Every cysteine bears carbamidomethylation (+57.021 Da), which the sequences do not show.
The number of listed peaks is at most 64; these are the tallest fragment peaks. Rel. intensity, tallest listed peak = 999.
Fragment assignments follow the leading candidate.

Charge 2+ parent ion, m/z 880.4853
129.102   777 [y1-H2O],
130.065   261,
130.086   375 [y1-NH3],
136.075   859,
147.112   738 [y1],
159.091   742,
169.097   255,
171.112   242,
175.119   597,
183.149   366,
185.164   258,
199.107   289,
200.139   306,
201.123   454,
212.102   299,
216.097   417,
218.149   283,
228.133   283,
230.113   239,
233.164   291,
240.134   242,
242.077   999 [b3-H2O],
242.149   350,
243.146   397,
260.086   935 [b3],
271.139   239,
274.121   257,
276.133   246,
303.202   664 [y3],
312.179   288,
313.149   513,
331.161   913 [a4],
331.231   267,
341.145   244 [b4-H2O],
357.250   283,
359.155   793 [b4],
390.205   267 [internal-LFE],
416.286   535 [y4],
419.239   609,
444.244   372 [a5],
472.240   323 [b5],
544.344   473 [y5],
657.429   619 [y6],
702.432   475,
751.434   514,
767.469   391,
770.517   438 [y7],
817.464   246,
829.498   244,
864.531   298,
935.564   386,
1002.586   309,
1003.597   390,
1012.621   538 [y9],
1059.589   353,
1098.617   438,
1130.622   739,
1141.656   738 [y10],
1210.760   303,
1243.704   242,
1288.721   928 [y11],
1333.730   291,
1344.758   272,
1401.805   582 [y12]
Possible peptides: {"N(deam)SGVLFENQLLQIGVK": "98%"}
Molecular formula: C79H130N20O25 | Theoretical neutral mass: 1758.9516 Da | Matched intensity: 43% | Cleavages seen: 11 of 15 | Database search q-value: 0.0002 | Protein: AP-2 complex subunit alpha-1 (Ap2a1, P17426) | Position in protein: 751-766 | Stretches of unproven order: N1-G3, N8-Q9, G14-V15

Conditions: The biological source of the sample is Mus musculus. Experimental condition: genotype: wild type. Digestion was done with trypsin. The peptide ions were fragmented by HCD; the mass spectrometer was Q Exactive Plus.